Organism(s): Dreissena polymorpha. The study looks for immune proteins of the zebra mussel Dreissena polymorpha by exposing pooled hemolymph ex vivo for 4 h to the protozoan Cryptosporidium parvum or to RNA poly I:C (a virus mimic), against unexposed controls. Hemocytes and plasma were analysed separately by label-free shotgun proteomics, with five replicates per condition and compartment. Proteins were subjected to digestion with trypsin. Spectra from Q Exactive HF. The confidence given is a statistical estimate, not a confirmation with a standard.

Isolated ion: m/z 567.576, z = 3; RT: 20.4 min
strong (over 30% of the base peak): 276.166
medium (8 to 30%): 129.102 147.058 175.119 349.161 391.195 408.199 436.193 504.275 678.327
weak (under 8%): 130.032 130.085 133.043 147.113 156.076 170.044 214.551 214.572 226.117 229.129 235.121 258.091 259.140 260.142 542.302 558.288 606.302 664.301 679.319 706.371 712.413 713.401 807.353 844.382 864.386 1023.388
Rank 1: SPNHPC[Carbamidomethyl]GSGEC[Propionamide]IDTR
Chance of being right: 0.90
Theoretical neutral mass: 1699.7043 Da | Explained intensity: 67% | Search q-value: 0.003 | Observed mass: 1699.706 Da
What each peak is:
| m/z | ion |
|---|---|
| 276.166 | y2 |
| 175.119 | y1 |
| 678.327 | y5 |
| 391.195 | y3 |
| 504.275 | y4 |
| 436.193 | b4 |
| 408.199 | a4 |
| 349.161 | internal PNH |
| 807.353 | y6 |
| 864.386 | y7 |
| 1023.388 | b10 |
| 259.140 | y2-NH3 |
| 258.091 | internal PC[Carbamidomethyl] |
| 235.121 | internal HP |
| 133.043 | imm. C(cam) |